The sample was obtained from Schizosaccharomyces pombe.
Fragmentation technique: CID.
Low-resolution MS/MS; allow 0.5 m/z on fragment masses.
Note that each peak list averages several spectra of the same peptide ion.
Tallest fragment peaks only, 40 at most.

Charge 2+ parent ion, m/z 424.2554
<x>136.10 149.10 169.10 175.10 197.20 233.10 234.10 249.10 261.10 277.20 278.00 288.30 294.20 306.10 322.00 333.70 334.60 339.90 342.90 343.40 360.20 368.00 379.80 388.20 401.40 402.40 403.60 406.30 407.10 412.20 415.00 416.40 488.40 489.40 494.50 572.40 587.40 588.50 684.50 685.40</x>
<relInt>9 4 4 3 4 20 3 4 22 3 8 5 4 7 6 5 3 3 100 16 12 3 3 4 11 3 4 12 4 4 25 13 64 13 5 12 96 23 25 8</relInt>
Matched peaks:
- y1, 175.10
- y2, 288.30
- y3, 401.40
- y4, 488.40
- y5, 587.40
- y5²⁺, 294.20
- y6, 684.50
- y6²⁺, 342.90
- b2, 261.10
- b3, 360.20
- a2, 233.10
- y3+i, 402.40
- y4+i, 489.40
- y5+i, 588.50
- y6+i, 685.40
Ranking:
  YPVSLLR | 0.99
Modified residues: none
Formula: C40H66N10O10
From protein: Succinate dehydrogenase assembly factor 2, mitochondrial (emi5, Q10440)
Position in protein: 79-85
Protein's organism: Schizosaccharomyces pombe